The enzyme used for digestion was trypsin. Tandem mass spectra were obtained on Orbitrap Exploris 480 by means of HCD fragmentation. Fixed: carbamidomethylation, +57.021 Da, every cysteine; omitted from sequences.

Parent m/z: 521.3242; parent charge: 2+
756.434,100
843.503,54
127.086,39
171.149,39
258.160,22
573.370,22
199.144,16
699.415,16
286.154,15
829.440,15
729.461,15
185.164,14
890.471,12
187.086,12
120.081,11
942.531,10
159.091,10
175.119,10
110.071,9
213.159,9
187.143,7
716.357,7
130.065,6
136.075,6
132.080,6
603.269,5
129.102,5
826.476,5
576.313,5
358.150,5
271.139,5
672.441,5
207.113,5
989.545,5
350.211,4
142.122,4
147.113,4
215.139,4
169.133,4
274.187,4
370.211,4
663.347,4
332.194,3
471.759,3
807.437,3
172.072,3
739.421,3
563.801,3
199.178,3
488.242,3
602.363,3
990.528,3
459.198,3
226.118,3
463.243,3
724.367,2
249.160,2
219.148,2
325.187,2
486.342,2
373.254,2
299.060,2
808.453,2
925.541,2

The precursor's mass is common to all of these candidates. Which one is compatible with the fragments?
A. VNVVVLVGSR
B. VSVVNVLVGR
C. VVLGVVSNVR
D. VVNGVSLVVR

Candidate D: VVNGVSLVVR. Totals of matched b and y ions: 2 for A, 1 for B, 4 for C and 10 for D.

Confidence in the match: 0.99
Ion assignments: 175.12 (y1) | 274.19 (y2) | 373.25 (y3) | 486.34 (y4) | 573.37 (y5) | 672.44 (y6) | 729.46 (y7) | 843.50 (y8) | 199.14 (b2) | 370.21 (b4) | 826.48 (y8-17) | 925.54 (y9-17) | 171.15 (a2) | 271.14 (internal VNG)